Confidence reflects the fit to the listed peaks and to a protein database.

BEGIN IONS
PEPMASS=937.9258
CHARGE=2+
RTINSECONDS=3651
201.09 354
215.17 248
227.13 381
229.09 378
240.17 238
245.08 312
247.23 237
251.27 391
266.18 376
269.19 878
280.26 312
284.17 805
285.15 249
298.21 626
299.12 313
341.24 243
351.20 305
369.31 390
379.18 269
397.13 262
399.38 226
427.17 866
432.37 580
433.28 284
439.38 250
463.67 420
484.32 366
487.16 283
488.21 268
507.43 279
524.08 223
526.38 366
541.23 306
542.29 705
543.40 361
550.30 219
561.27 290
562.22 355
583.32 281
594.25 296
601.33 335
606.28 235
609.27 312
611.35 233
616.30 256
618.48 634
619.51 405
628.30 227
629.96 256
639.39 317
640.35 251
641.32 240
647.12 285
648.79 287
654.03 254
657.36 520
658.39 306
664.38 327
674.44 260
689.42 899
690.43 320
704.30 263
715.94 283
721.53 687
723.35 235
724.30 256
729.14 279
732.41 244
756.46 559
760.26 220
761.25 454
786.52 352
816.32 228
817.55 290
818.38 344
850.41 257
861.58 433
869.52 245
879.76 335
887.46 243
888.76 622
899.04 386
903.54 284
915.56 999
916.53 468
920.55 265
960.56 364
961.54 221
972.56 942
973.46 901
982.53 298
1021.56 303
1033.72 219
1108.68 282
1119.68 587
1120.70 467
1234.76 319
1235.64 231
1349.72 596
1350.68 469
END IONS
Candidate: VPSLEDDFGPEAGEYLH
Confidence: 99%
PTMs: none; Formula: C84H119N19O30; Monoisotopic mass: 1873.8370 Da; Precursor error: +0.0 ppm; Cleavages seen: 13 of 16; Cleavage: one end was not made by the enzyme; Order not fixed by the main ion series: P2-S3, L4-E5, L16-H17
Fragment ions:
ion	m/z
y2	269.19
y3	432.37
y4	561.27
y5	618.48
y6	689.42
y7	818.38
y8	915.56
y9	972.56
y10	1119.68
y11	1234.76
y12	1349.72
y16++	888.76
b3	284.17
b5	526.38
b7	756.46
b8	903.54
b9	960.56
y2-H2O	251.27
y6 isotope	690.43
y8 isotope	916.53
b9 isotope	961.54
y10 isotope	1120.70
y11 isotope	1235.64
y12 isotope	1350.68

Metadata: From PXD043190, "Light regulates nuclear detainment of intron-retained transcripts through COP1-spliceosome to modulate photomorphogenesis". Sampled organism(s): Arabidopsis thaliana. Experimental condition: genotype: DCS4 overexpression (Flag tag); treatment: immunoprecipitation bait DCS4 (Flag tag). Cleaved with trypsin. Tandem mass spectra were obtained on Orbitrap Fusion by means of HCD fragmentation. Fragment tolerance: 0.5 m/z.